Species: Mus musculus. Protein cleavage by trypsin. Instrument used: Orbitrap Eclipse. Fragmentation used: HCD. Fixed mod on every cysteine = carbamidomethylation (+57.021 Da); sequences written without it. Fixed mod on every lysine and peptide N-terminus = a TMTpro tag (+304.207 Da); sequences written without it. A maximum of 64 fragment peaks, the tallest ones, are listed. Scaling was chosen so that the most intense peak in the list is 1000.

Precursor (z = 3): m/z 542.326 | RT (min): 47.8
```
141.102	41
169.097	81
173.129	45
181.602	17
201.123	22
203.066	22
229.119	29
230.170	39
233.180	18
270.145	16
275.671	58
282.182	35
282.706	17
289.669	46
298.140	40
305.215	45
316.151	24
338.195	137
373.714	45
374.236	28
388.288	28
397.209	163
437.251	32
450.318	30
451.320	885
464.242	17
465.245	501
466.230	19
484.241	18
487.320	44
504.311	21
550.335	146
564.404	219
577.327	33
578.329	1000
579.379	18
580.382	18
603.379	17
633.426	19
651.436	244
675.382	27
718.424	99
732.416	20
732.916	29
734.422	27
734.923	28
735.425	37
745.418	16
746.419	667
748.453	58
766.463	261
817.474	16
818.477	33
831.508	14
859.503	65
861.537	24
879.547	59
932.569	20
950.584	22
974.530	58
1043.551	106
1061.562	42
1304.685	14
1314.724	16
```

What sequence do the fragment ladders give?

A neutral mass of 1623.956 Da follows from the precursor at m/z 542.326 with charge 3+.

Here is the y series, read from the C-terminus and starting from water plus a proton (19.018):
y1 451.320: +432.302 = K(+304.21)
y2 564.404: +113.084 = L/I
y3 651.436: +87.032 = S
y4 766.463: +115.027 = D
y5 879.547: +113.084 = L/I
y6 950.584: +71.037 = A
What is left from the last y ion to MH+: 674.38 = an open gap

b series, N-terminal end first, starting from the mass of a proton (1.007):
b1 465.245: +464.238 = C(+57.02) with the terminal +304.21
b2 578.329: +113.084 = L/I
b3 675.382: +97.053 = P
b4 746.419: +71.037 = A
b5 859.503: +113.084 = L/I
b6 974.530: +115.027 = D
b7 1061.562: +87.032 = S
The whole peptide (MH+ - H2O) lies 545.39 above the last b ion, matching tentatively K(+304.21) + L/I, order unknown

For the matched peptide, CIPALDSLK, the calculated mass is 1623.952 Da. These steps cannot tell L from I.

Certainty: 99%
Assigned peaks: {"internal-PA-CO": 141.102, "internal-PA": 169.097, "internal-SL-CO": 173.129, "internal-SL": 201.123, "internal-DS": 203.066, "internal-LD": 229.119, "internal-IPA": 282.182, "y2++": 282.706, "internal-LDS-H2O": 298.140, "cleaved tag": 305.215, "internal-LDS": 316.151, "internal-PALD": 397.209, "a1": 437.251, "y1": 451.320, "b1": 465.245, "internal-PALDS": 484.241, "a2": 550.335, "y2": 564.404, "b2": 578.329, "y3-H2O": 633.426, "y3": 651.436, "b3": 675.382, "a4": 718.424, "b4": 746.419, "y4-H2O": 748.453, "y4": 766.463, "a5": 831.508, "b5": 859.503, "y5-H2O": 861.537, "y5": 879.547, "y6-H2O": 932.569, "y6": 950.584, "b6": 974.530, "b7-H2O": 1043.551, "b7": 1061.562}